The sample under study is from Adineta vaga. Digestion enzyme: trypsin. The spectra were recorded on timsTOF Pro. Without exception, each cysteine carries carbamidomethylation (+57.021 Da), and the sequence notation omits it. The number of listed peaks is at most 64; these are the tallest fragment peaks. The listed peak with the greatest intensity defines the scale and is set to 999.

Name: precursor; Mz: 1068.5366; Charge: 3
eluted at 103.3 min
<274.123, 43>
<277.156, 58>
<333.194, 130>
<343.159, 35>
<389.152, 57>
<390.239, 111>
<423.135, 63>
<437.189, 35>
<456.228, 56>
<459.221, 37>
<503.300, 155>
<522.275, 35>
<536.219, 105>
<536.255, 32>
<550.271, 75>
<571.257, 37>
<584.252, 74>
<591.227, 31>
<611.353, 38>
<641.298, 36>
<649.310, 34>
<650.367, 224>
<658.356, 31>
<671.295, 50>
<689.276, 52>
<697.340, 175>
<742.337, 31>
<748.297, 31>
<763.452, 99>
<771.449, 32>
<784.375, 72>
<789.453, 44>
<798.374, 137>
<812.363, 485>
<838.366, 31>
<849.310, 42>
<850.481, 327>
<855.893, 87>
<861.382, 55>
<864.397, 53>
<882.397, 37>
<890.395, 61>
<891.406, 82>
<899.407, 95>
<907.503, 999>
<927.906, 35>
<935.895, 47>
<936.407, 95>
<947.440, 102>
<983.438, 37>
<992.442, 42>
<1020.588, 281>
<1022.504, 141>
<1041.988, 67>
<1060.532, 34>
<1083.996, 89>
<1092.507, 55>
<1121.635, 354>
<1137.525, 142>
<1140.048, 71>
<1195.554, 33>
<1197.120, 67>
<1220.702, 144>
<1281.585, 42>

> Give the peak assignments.
m/z 274.123: internal-IC
m/z 277.156: b2
m/z 333.194: y2
m/z 343.159: internal-NID
m/z 389.152: internal-IDC
m/z 390.239: b3
m/z 423.135: internal-CFD
m/z 503.300: y4
m/z 522.275: a4
m/z 536.219: internal-ICFD
m/z 550.271: b4
m/z 650.367: y5
m/z 697.340: b5
m/z 763.452: y6
m/z 784.375: a6
m/z 812.363: b6
m/z 850.481: y7
m/z 891.406: b7-H2O
m/z 907.503: y8
m/z 1020.588: y9
m/z 1022.504: b8
m/z 1121.635: y10
m/z 1137.525: b9
m/z 1220.702: y11
m/z 1281.585: b11

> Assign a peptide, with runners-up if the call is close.
YIICFDPLDGSSNIDCLVTIGSIFGIWK (99%)

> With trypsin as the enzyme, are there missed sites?
Missed sites: 0.

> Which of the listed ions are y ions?
y2, y4, y5, y6, y7, y8, y9, y10 and y11.

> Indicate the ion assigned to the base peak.
Assignment for m/z 907.503: y8, i.e. the last 8 residues (GSIFGIWK), charge 1+.